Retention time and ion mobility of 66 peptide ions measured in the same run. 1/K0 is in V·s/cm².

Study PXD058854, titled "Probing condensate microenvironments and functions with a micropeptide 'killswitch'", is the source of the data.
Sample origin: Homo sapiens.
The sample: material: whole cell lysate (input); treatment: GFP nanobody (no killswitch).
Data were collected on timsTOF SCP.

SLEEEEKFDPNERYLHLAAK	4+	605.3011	31.8	0.832
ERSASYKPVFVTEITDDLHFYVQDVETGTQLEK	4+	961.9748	57.9	1.160
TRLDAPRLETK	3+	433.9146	18.3	0.761
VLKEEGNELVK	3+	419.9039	17.9	0.718
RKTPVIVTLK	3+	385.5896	20.6	0.761
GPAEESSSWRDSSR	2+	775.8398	13.8	1.048
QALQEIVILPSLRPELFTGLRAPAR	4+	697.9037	56.3	0.968
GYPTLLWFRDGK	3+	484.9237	44.7	0.778
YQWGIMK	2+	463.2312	33.1	0.802
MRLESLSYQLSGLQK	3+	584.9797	39.4	0.842
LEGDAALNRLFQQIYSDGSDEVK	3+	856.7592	54.3	0.972
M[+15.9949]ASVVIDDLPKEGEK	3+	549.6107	28.6	0.850
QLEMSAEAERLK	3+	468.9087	24.9	0.812
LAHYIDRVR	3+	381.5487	15.8	0.719
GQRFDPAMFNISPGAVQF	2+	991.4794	53.5	1.169
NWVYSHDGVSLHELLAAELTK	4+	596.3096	47.9	0.840
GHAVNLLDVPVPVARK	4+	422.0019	37.8	0.764
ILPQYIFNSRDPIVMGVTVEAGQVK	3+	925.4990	52.6	1.186
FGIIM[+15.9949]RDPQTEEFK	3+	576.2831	31.4	0.827
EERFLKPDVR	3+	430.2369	19.0	0.788
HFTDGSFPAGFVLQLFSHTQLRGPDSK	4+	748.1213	60.7	0.991
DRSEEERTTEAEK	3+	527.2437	10.5	0.817
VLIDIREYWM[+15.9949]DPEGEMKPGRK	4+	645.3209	42.0	0.844
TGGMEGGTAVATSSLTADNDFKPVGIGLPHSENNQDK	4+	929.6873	40.3	1.068
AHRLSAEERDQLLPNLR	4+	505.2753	27.4	0.852
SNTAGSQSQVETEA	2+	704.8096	13.9	0.933
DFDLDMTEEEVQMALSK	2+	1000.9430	55.7	1.176
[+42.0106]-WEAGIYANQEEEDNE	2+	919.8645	20.1	1.089
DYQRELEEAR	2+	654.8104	19.5	0.965
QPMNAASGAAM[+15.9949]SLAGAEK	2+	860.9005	27.2	1.068
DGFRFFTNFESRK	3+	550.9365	39.9	0.795
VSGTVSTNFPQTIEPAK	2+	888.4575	33.2	1.114
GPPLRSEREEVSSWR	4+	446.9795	20.8	0.756
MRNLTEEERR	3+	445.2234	11.8	0.751
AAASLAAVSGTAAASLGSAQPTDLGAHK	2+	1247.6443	39.0	1.424
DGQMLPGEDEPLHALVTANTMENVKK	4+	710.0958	42.4	0.962
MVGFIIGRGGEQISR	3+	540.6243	35.6	0.826
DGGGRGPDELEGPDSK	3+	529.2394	15.4	0.780
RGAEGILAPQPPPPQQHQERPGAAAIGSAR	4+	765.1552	25.1	1.015
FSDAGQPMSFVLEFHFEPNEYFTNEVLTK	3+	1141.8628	61.9	1.134
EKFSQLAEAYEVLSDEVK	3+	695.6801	50.3	0.946
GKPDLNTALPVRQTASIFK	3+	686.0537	37.8	0.869
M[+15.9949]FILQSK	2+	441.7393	25.5	0.798
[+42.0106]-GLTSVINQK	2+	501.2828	42.9	0.837
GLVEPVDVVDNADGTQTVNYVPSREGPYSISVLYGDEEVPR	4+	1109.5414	51.2	1.016
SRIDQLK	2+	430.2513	13.2	0.812
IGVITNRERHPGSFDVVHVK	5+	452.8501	25.8	0.767
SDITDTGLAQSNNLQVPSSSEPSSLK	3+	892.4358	36.2	0.990
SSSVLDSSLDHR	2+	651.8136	21.3	0.959
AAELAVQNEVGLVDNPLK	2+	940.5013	43.6	1.157
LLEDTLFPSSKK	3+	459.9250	35.0	0.759
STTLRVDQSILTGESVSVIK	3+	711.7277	42.0	0.979
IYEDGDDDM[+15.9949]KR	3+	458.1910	13.3	0.765
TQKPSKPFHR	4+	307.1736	10.6	0.647
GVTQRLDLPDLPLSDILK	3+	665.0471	56.4	0.847
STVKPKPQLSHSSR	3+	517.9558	10.9	0.886
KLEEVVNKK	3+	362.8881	11.4	0.674
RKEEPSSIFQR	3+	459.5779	18.3	0.760
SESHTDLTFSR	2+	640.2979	18.9	0.937
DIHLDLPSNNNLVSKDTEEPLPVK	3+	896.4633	42.1	1.006
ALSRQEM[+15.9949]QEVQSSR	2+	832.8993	16.7	1.086
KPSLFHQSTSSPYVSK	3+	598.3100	20.9	0.855
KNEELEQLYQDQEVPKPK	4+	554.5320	29.1	0.822
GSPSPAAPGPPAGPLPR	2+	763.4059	28.0	1.002
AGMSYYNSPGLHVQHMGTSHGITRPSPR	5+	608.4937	25.4	0.892
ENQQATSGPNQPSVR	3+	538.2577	12.9	0.844